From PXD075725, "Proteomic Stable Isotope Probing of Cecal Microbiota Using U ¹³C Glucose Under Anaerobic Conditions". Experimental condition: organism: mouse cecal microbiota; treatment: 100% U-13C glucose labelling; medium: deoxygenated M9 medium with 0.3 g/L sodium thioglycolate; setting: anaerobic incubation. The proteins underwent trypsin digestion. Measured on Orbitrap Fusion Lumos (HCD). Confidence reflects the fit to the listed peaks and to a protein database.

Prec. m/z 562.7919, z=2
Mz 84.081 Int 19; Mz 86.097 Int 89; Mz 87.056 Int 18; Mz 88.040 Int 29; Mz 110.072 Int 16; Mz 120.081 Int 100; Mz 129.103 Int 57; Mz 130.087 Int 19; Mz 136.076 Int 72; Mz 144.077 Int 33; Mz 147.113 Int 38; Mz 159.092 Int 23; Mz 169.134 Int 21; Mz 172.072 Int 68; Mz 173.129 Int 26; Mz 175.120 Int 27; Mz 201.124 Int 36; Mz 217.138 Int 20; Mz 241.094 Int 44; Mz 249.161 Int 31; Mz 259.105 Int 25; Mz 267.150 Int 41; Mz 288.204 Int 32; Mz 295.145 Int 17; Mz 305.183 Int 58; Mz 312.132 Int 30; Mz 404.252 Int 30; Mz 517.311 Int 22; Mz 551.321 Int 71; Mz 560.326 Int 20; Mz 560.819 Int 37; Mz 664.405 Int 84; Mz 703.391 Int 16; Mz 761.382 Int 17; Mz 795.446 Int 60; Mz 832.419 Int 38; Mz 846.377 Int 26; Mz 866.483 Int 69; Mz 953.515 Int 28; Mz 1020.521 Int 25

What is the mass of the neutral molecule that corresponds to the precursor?
Evaluating 2 × (m/z − 1.00728) gives 1123.569 Da.

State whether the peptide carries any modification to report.
No.

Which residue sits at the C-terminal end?
Residue: lysine (K).

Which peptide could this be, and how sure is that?
1. NGSAMLFVSAK | 99%

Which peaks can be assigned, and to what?
84.081,K-NH3 immonium
86.097,L/I immonium
87.056,a1
120.081,F immonium
129.103,y1-H2O
130.087,y1-NH3
144.077,a2
147.113,y1
172.072,b2
201.124,y2-NH3
241.094,b3-H2O
259.105,b3
305.183,y3
312.132,b4-H2O
404.252,y4
551.321,y5
664.405,y6
795.446,y7
866.483,y8
953.515,y9

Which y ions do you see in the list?
y1, y3, y4, y5, y6, y7, y8 and y9.